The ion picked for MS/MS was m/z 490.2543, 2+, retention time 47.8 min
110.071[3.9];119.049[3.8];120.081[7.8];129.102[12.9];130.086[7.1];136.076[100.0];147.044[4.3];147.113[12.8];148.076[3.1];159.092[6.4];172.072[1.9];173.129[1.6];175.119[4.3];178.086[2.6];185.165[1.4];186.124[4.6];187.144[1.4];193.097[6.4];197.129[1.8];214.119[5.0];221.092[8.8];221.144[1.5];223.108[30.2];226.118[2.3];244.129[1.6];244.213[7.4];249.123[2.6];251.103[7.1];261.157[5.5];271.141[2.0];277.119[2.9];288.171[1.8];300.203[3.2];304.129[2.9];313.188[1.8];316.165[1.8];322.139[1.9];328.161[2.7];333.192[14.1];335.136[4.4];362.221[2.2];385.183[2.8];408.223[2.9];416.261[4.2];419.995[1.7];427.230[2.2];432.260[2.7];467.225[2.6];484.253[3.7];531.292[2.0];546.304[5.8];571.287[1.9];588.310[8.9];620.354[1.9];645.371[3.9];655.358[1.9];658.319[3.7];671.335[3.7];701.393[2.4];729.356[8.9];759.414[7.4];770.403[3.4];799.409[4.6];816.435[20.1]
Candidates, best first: {"YGNVNVWK": 0.99}
Chemical formula: C46H66N12O12
Theoretical neutral mass: 978.4923 Da
Error: +1.8 ppm
Protein match: Serine/threonine-protein phosphatase (EHI_031240, C4M4K6)
Measured neutral mass: 978.494 Da
Residues the ladder does not order: none
Marked peaks: Imm-Y = 136.076; y7 = 816.435; y2 = 333.192; y1-H2O = 129.102; y1 = 147.113; b2 = 221.092; y6 = 759.414; y1-NH3 = 130.086; Imm-W = 159.092; a2 = 193.097; y4 = 546.304; int(NV) = 214.119; int(NV-CO) = 186.124; y7-NH3 = 799.409; b3 = 335.136; y5 = 645.371; int(GNVN) = 385.183; y3 = 432.260; int(NVN) = 328.161; int(NVNV) = 427.230; int(GNV) = 271.141; int(GN) = 172.072; int(VNV) = 313.188; y2-NH3 = 316.165

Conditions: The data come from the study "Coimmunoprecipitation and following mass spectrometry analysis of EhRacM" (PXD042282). Sample origin: Entamoeba histolytica HM-1:IMSS. Recorded for this sample: strain: HM-1:IMSS; material: trophozoites; genotype: HA-EhRacM overexpression; treatment: DSP crosslinking; medium: BIS medium; extract: anti-HA co-immunoprecipitation eluate. Cleavage enzyme: trypsin. Measured on Orbitrap Fusion Lumos.